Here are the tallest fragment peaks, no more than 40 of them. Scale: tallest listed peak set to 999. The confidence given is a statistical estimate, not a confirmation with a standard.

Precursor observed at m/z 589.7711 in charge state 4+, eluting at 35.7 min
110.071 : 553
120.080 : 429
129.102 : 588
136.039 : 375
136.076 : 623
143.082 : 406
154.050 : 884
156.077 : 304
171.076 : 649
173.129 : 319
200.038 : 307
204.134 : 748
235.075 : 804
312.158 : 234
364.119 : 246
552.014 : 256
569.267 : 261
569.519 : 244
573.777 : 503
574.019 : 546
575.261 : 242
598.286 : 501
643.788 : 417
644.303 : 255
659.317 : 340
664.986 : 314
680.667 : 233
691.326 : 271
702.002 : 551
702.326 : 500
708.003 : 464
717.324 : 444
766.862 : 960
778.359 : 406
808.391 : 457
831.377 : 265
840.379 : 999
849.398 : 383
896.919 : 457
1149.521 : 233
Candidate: SM(ox)ESLIM(ox)VFHHYASEDKDGK
How sure: secure
Competing matches: -
Mods: oxidation on M2 and oxidation on M7 | Theoretical neutral mass: 2355.0511 Da | Matched intensity: 63% | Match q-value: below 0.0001 | Precursor neutral mass: 2355.055 Da | Stretches of unproven order: S1-M2, S4-L5, H11-Y12, E15-D18, G19-K20
Assignments: {"y2 +GK": 204.13, "y6": 691.33, "y7 +S": 778.36, "y8 +A": 849.40, "y10 +HY": 1149.52, "y10++": 575.26, "y11++ +H": 643.79, "y12++ +F": 717.32, "y13++ +V": 766.86, "y14++ +M(ox)": 840.38, "y15++ +I": 896.92, "y15+++": 598.29, "y17+++ +SL": 664.99, "y18+++ +E": 708.00, "b2 +SM(ox)": 235.08, "b3 +E": 364.12, "y1-H2O": 129.10, "y8-H2O": 831.38, "b2-CH4SO": 171.08, "b6-H2O": 659.32, "Imm-H": 110.07, "Imm-F": 120.08, "Imm-Y": 136.08}

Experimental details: Source organism: Scophthalmus maximus. Sample conditions: material: liver lipid droplets; time: 48 hours post-injection; treatment: PBS injection (control). The digest was prepared with trypsin. Fragmentation was carried out by HCD, with Q Exactive HF as the instrument.